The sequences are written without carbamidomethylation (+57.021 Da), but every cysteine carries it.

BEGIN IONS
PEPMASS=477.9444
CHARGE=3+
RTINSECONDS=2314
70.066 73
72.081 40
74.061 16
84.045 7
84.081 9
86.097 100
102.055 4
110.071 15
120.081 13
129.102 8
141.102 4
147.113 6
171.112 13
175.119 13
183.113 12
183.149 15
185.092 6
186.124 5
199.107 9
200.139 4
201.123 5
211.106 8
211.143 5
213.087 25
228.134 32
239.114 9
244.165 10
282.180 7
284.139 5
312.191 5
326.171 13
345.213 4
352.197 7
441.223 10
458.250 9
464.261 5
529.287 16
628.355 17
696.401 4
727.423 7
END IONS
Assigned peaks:
70.07  P immonium
72.08  V immonium
74.06  y1++
84.08  K-NH3 immonium
86.10  L/I immonium
110.07  H immonium
129.10  y1-H2O
147.11  y1
171.11  a2
183.11  internal VT-H2O
183.15  internal PL-CO
185.09  internal PD-CO
199.11  b2
201.12  internal VT
211.14  internal PL
213.09  internal PD
239.11  internal HT
244.17  y2
312.19  b3
326.17  internal LPD
345.21  y3
352.20  internal TIH
464.26  y4-H2O
696.40  y6
Suggested sequence: TPLPDIVTIHTPK (confidence 0.50); TPLPDLVTIHTPK (confidence 0.50)
The sequence fits with Ile and with Leu.
Probably co-isolated: LNVVAPWR/2 at m/z 477.78, with y1 175.12, b2 228.13, y3 458.25, y4 529.29, y5 628.36, y6 727.42

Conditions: Protease: trypsin. Fragmentation was carried out by HCD.